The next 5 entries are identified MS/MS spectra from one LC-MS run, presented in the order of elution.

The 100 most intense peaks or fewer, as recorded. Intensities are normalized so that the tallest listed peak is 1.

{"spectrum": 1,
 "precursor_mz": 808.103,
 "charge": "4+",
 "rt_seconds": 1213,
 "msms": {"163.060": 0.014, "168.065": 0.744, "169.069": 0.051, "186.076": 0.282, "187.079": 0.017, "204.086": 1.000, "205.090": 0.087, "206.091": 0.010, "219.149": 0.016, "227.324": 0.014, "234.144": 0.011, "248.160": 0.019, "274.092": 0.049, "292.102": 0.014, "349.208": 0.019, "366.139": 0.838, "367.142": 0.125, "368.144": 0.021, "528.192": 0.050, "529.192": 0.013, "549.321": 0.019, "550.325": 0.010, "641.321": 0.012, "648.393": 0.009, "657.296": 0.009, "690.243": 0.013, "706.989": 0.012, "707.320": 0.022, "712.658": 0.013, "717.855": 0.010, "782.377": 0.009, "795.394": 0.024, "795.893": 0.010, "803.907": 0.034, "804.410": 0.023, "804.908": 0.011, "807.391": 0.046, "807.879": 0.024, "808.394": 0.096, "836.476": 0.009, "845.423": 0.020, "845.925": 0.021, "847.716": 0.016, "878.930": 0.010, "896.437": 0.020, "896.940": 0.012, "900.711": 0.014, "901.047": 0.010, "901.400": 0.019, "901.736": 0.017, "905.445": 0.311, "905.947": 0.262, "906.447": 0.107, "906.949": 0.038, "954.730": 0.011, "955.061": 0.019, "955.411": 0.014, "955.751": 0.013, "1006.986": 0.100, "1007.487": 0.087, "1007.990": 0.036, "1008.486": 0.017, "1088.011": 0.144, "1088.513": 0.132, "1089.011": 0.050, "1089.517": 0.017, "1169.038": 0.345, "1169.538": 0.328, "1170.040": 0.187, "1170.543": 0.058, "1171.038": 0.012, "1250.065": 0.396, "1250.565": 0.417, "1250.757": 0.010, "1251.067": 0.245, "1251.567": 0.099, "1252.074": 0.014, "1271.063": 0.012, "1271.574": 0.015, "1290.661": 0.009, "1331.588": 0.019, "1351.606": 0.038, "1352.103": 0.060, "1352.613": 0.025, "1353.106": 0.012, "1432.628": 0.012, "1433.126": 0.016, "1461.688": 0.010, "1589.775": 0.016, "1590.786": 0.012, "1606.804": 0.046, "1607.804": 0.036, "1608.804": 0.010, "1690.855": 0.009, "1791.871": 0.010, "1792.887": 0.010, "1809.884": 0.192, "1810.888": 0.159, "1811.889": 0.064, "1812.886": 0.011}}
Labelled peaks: y(2) +TK (248.160) | y(3) +T (349.208) | y(5) +SL (549.321) | a(2) (219.149) | HexNAc-2H2O (168.065) | HexNAc-H2O (186.076) | HexNAc (204.086) | HexHexNAc (366.139) | Hex2HexNAc (528.192) | Y0++ (803.907) | Y1++ (905.445) | Y2++ (1006.986) | Y3++ (1088.011) | Y4++ (1169.038) | Y5++ (1250.065) | Y0 (1606.804) | Y1 (1809.884) | HexNAc-2H2O isotope (169.069) | HexNAc-H2O isotope (187.079) | HexNAc isotope (205.090) | HexNAc 2nd isotope (206.091) | HexHexNAc isotope (367.142) | HexHexNAc 2nd isotope (368.144) | Hex2HexNAc isotope (529.192) | y(5) isotope (550.325) | Y0++ isotope (804.410) | Y0++ 2nd isotope (804.908) | Y1++ isotope (905.947) | Y1++ 2nd isotope (906.447) | Y1++ 3rd isotope (906.949) | Y2++ isotope (1007.487) | Y2++ 2nd isotope (1007.990) | Y2++ 3rd isotope (1008.486) | Y3++ isotope (1088.513) | Y3++ 2nd isotope (1089.011) | Y3++ 3rd isotope (1089.517) | Y4++ isotope (1169.538) | Y4++ 2nd isotope (1170.040) | Y4++ 3rd isotope (1170.543) | Y5++ isotope (1250.565) | Y5++ 2nd isotope (1251.067) | Y5++ 3rd isotope (1251.567) | Y0 isotope (1607.804) | Y0 2nd isotope (1608.804) | Y1 isotope (1810.888) | Y1 2nd isotope (1811.889) | Y1 3rd isotope (1812.886)
Assignment: FVEGSHNSTVSLTTK carrying about 1623 Da of N-glycan of unsettled composition (fairly confident)

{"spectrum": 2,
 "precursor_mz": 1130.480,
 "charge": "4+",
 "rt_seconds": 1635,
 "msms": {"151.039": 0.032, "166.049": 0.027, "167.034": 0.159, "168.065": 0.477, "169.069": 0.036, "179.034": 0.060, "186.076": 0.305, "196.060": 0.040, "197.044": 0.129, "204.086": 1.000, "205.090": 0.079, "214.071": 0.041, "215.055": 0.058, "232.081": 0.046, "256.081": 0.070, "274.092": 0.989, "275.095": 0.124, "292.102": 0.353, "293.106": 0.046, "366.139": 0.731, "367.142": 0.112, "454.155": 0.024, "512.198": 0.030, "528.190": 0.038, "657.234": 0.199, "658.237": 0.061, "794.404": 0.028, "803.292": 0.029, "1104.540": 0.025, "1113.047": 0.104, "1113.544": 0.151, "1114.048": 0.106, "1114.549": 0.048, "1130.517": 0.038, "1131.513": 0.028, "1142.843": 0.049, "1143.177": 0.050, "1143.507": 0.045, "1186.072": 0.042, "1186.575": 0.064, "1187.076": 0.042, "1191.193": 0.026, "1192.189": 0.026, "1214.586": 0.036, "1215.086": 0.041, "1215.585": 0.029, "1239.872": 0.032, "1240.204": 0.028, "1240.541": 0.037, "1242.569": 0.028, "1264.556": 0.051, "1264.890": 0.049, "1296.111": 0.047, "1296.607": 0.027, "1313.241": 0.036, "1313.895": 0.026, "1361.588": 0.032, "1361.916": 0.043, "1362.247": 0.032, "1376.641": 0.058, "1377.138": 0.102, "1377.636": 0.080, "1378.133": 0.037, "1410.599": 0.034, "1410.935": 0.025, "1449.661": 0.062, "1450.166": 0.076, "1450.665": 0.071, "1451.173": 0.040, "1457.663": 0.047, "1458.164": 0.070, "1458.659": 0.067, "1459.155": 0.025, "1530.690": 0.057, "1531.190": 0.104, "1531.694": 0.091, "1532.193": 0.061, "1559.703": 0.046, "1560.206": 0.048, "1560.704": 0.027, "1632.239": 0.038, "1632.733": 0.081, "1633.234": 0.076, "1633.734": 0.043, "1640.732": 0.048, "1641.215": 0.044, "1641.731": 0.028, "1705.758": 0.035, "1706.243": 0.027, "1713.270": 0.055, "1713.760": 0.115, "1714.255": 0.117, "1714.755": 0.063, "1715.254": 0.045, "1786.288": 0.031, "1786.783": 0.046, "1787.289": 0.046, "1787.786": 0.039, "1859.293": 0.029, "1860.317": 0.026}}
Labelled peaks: y(7) (794.404) | HexNAc-2H2O (168.065) | HexNAc-H2O (186.076) | HexNAc (204.086) | HexHexNAc (366.139) | HexHexNAcFuc (512.198) | Hex2HexNAc (528.190) | Y1++ (1113.047) | Y1+Fuc++ (1186.072) | Y2++ (1214.586) | Y4++ (1376.641) | Y5++ (1457.663) | HexNAc-2H2O isotope (169.069) | HexNAc isotope (205.090) | HexHexNAc isotope (367.142) | Y1++ isotope (1113.544) | Y1++ 2nd isotope (1114.048) | Y1++ 3rd isotope (1114.549) | Y1+Fuc++ isotope (1186.575) | Y1+Fuc++ 2nd isotope (1187.076) | Y2++ isotope (1215.086) | Y2++ 2nd isotope (1215.585) | Y4++ isotope (1377.138) | Y4++ 2nd isotope (1377.636) | Y4++ 3rd isotope (1378.133) | Y5++ isotope (1458.164) | Y5++ 2nd isotope (1458.659) | Y5++ 3rd isotope (1459.155)
Assignment: ELHHLQEQNVSNAFLDK plus an N-glycan near 2497 Da; its composition is open (fairly confident)

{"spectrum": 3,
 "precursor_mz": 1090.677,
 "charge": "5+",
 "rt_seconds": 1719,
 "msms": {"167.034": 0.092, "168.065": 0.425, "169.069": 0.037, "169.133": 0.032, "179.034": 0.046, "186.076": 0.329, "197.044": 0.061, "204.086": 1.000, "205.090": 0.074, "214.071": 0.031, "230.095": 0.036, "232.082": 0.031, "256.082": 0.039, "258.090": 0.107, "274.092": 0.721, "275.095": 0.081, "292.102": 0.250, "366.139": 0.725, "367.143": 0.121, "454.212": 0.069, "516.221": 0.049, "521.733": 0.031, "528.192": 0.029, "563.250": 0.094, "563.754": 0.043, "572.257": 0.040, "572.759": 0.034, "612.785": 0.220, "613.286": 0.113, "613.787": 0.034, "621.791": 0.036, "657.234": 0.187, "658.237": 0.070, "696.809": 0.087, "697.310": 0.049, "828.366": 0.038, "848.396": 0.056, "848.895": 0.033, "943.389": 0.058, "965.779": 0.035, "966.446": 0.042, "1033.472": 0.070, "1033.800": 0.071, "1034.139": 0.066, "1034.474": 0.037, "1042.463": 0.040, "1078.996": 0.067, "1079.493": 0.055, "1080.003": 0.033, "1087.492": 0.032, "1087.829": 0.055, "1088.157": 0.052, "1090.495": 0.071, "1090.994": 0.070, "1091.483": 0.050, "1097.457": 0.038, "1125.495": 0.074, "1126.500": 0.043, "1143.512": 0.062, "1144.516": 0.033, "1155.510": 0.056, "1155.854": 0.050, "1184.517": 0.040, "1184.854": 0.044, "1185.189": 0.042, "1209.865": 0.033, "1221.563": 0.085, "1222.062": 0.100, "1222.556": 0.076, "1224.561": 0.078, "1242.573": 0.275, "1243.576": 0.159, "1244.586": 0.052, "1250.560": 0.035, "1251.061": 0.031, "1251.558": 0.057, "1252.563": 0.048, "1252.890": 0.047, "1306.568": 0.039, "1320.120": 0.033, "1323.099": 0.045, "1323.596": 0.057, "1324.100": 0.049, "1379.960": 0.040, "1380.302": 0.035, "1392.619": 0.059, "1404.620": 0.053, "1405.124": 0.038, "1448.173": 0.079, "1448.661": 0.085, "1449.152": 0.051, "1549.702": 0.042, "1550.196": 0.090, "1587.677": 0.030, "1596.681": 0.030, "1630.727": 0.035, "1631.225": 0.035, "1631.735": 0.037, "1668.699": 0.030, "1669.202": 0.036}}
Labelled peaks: y(9) (1097.457) | y(12) +PPT (1392.619) | y(12)++ (696.809) | y(20)++ (1078.996) | y(23)++ +PST (1221.563) | y(27)++ (1448.173) | y(27)+++ (965.779) | b(4) (516.221) | b(7) +PSQ (828.366) | b(8) +D (943.389) | b(9) +V (1042.463) | b(9)++ (521.733) | b(10) +T (1143.512) | b(10)++ (572.257) | b(11) +V (1242.573) | b(11)++ (621.791) | b(15)++ (848.396) | b(10)-H2O (1125.495) | b(10)-H2O++ (563.250) | b(11)-H2O (1224.561) | b(11)-H2O++ (612.785) | HexNAc-2H2O (168.065) | HexNAc-H2O (186.076) | HexNAc (204.086) | NeuAc-H2O (274.092) | NeuAc (292.102) | HexHexNAc (366.139) | Hex2HexNAc (528.192) | HexHexNAcNeuAc (657.234) | int. PC[Carbamidomethyl]-CO (230.095) | int. PC[Carbamidomethyl] (258.090) | int. VPC[Carbamidomethyl]P (454.212) | HexNAc-2H2O isotope (169.069) | HexNAc isotope (205.090) | NeuAc-H2O isotope (275.095) | HexHexNAc isotope (367.143) | b(10)-H2O++ isotope (563.754) | b(10)++ isotope (572.759) | b(11)-H2O++ isotope (613.286) | b(11)-H2O++ 2nd isotope (613.787) | HexHexNAcNeuAc isotope (658.237) | y(12)++ isotope (697.310) | b(15)++ isotope (848.895) | y(20)++ isotope (1079.493) | y(20)++ 2nd isotope (1080.003) | b(10)-H2O isotope (1126.500) | b(10) isotope (1144.516) | y(23)++ isotope (1222.062) | y(23)++ 2nd isotope (1222.556) | b(11) isotope (1243.576) | b(11) 2nd isotope (1244.586)
Assignment: HYTNPSQDVTVPC[Carbamidomethyl]PVPSTPPTPSPSTPPTPSPSC[Carbamidomethyl]C[Carbamidomethyl]HPR plus O-linked sugar of composition HexNAc2Hex2NeuAc2 (+1312.455 Da), site not determined (fairly confident)

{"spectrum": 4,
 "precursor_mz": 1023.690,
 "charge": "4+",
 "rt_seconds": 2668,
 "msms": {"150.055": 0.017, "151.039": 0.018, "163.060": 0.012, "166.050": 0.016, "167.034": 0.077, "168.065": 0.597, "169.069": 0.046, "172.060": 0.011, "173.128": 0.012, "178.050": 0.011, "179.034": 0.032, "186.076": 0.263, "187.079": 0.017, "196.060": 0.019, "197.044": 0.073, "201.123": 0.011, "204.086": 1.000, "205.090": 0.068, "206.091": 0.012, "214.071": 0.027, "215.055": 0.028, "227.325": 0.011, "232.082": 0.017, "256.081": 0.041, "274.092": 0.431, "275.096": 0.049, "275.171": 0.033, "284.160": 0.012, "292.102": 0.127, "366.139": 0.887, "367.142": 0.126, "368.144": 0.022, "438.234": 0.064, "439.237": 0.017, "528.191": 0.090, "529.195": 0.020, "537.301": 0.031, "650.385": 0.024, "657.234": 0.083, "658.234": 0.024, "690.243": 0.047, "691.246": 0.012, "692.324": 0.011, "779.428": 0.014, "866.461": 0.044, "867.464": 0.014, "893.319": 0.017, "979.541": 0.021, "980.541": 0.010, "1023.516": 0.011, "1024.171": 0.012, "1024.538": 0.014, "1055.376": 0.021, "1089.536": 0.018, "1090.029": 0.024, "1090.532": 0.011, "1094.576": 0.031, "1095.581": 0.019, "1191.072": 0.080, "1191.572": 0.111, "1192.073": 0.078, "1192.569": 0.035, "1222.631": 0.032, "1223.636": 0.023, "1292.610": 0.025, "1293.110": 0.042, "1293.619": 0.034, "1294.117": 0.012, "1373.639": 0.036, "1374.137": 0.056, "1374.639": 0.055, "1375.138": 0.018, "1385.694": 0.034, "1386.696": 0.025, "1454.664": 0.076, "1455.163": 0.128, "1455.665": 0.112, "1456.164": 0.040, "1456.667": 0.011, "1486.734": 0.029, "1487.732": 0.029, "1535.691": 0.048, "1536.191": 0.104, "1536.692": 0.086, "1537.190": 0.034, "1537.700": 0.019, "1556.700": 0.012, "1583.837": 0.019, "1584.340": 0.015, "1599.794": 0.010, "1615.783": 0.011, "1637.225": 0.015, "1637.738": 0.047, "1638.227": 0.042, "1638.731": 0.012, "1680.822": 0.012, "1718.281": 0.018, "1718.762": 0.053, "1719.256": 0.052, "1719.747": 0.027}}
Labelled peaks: y(3) +GAK (275.171) | y(4) +Y (438.234) | y(5) +V (537.301) | y(6) +L (650.385) | y(7) +E (779.428) | y(8) +S (866.461) | y(9) +I (979.541) | y(10) +D (1094.576) | y(11) +Q (1222.631) | y(12) +Y (1385.694) | y(13) +T (1486.734) | y(14) +E (1615.783) | b(2) +SL (201.123) | b(6) (692.324) | b(3)-H2O (284.160) | a(2) (173.128) | HexNAc-2H2O (168.065) | HexNAc-H2O (186.076) | HexNAc (204.086) | NeuAc-H2O (274.092) | NeuAc (292.102) | HexHexNAc (366.139) | Hex2HexNAc (528.191) | HexHexNAcNeuAc (657.234) | Y0++ (1089.536) | Y1++ (1191.072) | Y2++ (1292.610) | Y3++ (1373.639) | Y4++ (1454.664) | Y5++ (1535.691) | HexNAc-2H2O isotope (169.069) | HexNAc-H2O isotope (187.079) | HexNAc isotope (205.090) | HexNAc 2nd isotope (206.091) | NeuAc-H2O isotope (275.096) | HexHexNAc isotope (367.142) | HexHexNAc 2nd isotope (368.144) | y(4) isotope (439.237) | Hex2HexNAc isotope (529.195) | HexHexNAcNeuAc isotope (658.234) | y(8) isotope (867.464) | y(9) isotope (980.541) | Y0++ isotope (1090.029) | Y0++ 2nd isotope (1090.532) | y(10) isotope (1095.581) | Y1++ isotope (1191.572) | Y1++ 2nd isotope (1192.073) | Y1++ 3rd isotope (1192.569) | y(11) isotope (1223.636) | Y2++ isotope (1293.110) | Y2++ 2nd isotope (1293.619) | Y2++ 3rd isotope (1294.117) | Y3++ isotope (1374.137) | Y3++ 2nd isotope (1374.639) | Y3++ 3rd isotope (1375.138) | y(12) isotope (1386.696) | Y4++ isotope (1455.163) | Y4++ 2nd isotope (1455.665) | Y4++ 3rd isotope (1456.164) | y(13) isotope (1487.732) | Y5++ isotope (1536.191) | Y5++ 2nd isotope (1536.692) | Y5++ 3rd isotope (1537.190)
Assignment: SLTFN[Glycan:HexNAc4Hex5NeuAc1]ETYQDISELVYGAK (fairly confident)

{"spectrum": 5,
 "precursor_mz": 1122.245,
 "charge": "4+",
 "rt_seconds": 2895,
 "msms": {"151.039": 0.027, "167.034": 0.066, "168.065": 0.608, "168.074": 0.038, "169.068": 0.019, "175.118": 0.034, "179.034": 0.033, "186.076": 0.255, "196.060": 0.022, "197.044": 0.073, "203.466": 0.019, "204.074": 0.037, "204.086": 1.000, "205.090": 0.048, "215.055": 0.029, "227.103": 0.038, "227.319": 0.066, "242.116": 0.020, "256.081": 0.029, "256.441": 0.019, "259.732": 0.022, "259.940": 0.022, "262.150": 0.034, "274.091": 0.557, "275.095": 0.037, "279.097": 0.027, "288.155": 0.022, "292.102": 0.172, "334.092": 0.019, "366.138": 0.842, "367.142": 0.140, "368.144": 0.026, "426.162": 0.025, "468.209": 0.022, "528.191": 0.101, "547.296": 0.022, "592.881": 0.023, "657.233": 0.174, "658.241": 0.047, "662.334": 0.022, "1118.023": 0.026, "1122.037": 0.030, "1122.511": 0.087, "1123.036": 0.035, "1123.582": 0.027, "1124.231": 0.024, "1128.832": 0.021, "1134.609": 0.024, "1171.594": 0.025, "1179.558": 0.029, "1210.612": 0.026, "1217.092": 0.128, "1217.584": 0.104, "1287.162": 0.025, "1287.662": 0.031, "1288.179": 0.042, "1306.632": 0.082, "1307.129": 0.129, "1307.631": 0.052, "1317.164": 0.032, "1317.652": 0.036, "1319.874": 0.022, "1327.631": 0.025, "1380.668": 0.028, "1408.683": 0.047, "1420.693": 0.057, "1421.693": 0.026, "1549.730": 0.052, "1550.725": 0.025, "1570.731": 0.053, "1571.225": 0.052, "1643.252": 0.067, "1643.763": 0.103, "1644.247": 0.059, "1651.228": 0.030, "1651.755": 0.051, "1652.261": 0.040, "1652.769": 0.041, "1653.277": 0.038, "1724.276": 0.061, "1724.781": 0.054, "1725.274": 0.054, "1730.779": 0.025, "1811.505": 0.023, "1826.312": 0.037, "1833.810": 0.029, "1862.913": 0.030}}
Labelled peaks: y(1) +R (175.118) | y(2) +S (262.150) | y(4) +WV (547.296) | y(9) (1179.558) | y(11) +QL (1420.693) | y(12) +E (1549.730) | b(16) (1862.913) | HexNAc-2H2O (168.065) | HexNAc-H2O (186.076) | HexNAc (204.086) | HexHexNAc (366.138) | Hex2HexNAc (528.191) | Y1++ (1306.632) | Y5++ (1651.228) | int. SSL (288.155) | HexNAc-2H2O isotope (169.068) | HexNAc isotope (205.090) | HexHexNAc isotope (367.142) | HexHexNAc 2nd isotope (368.144) | Y1++ isotope (1307.129) | Y1++ 2nd isotope (1307.631) | y(11) isotope (1421.693) | y(12) isotope (1550.725)
Assignment: MLNTSSLLEQLNEQFNWVSR carrying about 2077 Da of N-glycan of unsettled composition (fairly confident)

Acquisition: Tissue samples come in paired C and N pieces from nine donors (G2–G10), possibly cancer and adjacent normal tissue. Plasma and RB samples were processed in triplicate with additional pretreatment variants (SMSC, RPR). The sample: material: plasma. The enzyme used for digestion was trypsin. Fragmentation by HCD.